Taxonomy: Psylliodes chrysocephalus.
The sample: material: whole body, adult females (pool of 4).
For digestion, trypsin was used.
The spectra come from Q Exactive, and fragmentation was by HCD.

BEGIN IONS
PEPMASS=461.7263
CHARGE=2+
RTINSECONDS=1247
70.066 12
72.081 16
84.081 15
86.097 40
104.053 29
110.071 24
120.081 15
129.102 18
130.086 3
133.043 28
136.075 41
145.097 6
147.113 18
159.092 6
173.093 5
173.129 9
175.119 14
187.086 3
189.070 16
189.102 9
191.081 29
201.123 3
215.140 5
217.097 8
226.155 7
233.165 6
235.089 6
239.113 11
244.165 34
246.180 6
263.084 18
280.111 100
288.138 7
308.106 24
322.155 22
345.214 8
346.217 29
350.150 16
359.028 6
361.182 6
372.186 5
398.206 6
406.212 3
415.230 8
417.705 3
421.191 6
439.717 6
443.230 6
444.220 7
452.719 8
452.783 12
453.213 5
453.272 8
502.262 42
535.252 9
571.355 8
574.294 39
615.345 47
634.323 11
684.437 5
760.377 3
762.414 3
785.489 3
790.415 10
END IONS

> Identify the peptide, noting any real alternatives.
C[+57.0215]FLSGNPK (prob. 0.99)

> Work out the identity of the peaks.
70.066,P immonium
84.081,K-17 immonium
86.097,L/I immonium
120.081,F immonium
129.102,y1-18
130.086,y1-17
133.043,a1
147.113,y1
173.129,internal LS-28
201.123,internal LS
226.155,y2-18
244.165,y2
280.111,a2
308.106,b2
372.186,internal LSGN
398.206,y4-17
415.230,y4
421.191,b3
452.719,parent-18^2
453.213,parent-17^2
502.262,y5
615.345,y6
762.414,y7
Further peaks fit a co-eluting peptide: MGVVEC[+57.0215]VK, charge 2, m/z 461.23; its peaks: b2 189.070, y2 246.180, b3 288.138, y3 406.212, y4 535.252, y5 634.323, y7 790.415